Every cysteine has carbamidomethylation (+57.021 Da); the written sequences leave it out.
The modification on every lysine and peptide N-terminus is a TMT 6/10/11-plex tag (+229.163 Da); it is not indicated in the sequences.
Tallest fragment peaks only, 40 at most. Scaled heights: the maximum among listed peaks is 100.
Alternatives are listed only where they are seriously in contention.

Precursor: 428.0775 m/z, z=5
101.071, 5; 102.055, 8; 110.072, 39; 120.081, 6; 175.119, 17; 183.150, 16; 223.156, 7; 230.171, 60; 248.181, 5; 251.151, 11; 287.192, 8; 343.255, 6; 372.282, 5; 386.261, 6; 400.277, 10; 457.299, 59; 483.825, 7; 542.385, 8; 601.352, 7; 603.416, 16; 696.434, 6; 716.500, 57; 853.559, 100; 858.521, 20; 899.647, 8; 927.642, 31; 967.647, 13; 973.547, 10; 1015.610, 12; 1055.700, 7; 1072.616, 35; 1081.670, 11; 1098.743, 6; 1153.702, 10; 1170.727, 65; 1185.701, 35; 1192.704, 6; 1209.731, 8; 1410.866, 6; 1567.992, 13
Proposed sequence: GLGIKQDIHLAKR 99%
Modifications: only the fixed ones | Chemical formula: C88[13C]12H173N24[15N]3O23 | Theoretical neutral mass: 2135.3511 Da | Error: -0.0 ppm | Bonds covered: 10 of 12 | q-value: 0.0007 | Protein: Protein sel-1 homolog 1 (SEL1L, Q9UBV2) | Residues: 677-689 | Observed mass: 2135.351 Da | Order not shown by the fragments: I4-K5, A11-K12
Ions assigned:
y(1) +R: 175.12
y(3) +AK: 603.42
y(4) +L: 716.50
y(5) +H: 853.56
y(6)²⁺ +I: 483.83
y(7) +D: 1081.67
y(8) +Q: 1209.73
b(1) +G: 287.19
b(2) +L: 400.28
b(3) +G: 457.30
b(5) +IK: 927.64
b(6) +Q: 1055.70
b(7) +D: 1170.73
y(8)-NH3: 1192.70
b(7)-NH3: 1153.70
a(2): 372.28
a(5): 899.65
internal-IH-CO: 223.16
internal-IH: 251.15
internal-LAK: 542.39
internal-KQD: 601.35
immonium Q: 101.07
immonium H: 110.07
whole tag: 230.17

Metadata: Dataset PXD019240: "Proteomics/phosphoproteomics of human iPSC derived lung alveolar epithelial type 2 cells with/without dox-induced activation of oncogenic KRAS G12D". This one is from Homo sapiens. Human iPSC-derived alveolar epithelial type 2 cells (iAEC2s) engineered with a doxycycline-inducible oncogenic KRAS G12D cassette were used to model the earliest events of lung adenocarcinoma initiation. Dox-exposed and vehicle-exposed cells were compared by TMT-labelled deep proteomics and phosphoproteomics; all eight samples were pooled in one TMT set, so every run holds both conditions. Conditions of this sample: strain: iPSC line with NKX2-1 GFP and SFTPC tdTomato reporters; material: iPSC-derived alveolar epithelial type 2 cells; genotype: doxycycline-inducible KRAS G12D in AAVS1; extract: whole proteome; tmt mix: doxycycline vs vehicle. Proteolysis was carried out with trypsin. Data acquired on Q Exactive HF-X. Where isotope peaks gave a fragment's charge, it was converted to its singly charged m/z.